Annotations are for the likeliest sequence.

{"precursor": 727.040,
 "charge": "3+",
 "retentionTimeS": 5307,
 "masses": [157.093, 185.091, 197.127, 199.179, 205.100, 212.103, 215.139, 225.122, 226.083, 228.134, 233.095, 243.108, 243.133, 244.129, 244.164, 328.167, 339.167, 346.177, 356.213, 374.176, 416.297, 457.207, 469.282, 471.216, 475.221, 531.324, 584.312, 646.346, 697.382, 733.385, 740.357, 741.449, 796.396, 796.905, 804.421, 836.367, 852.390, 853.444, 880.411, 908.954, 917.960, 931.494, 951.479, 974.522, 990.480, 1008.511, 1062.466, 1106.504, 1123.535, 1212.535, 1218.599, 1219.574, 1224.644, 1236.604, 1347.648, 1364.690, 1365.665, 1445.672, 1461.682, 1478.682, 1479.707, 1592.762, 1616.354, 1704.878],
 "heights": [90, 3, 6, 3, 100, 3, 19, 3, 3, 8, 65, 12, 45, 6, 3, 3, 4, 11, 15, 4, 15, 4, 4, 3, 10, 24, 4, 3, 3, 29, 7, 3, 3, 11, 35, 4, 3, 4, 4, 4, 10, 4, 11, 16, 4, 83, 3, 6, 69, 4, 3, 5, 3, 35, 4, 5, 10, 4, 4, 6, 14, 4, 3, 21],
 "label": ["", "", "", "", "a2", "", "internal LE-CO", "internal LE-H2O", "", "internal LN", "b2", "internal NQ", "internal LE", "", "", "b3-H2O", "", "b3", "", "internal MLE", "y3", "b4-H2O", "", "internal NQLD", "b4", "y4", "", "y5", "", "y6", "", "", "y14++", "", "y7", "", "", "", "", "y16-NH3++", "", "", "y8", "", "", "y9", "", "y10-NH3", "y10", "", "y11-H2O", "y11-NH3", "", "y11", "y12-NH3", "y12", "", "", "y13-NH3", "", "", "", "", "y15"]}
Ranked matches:
- TMLELLNQLDGFASDDRIK [99%]
PTMs: none
Calculated monoisotopic mass: 2178.0991 Da
Share of listed intensity explained: 71%
Cleavages seen: 14 of 18
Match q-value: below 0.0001
Protein's organism: Sordaria macrospora
Stretches of unproven order: T1-M2, L6-N7, R17-K19

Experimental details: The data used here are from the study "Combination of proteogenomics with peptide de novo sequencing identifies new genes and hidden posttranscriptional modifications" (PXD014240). Taxon: Sordaria macrospora. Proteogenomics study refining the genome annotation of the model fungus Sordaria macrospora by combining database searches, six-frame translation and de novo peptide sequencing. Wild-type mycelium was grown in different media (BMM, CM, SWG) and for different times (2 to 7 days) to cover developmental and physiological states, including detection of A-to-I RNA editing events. Recorded for this sample: strain: R19027 (wild type); genotype: wild type; genome: PRJNA391581; material: mycelium; time: 7 days; medium: BMM liquid medium; method: trypsin digestion, pH 8. Protease used: trypsin.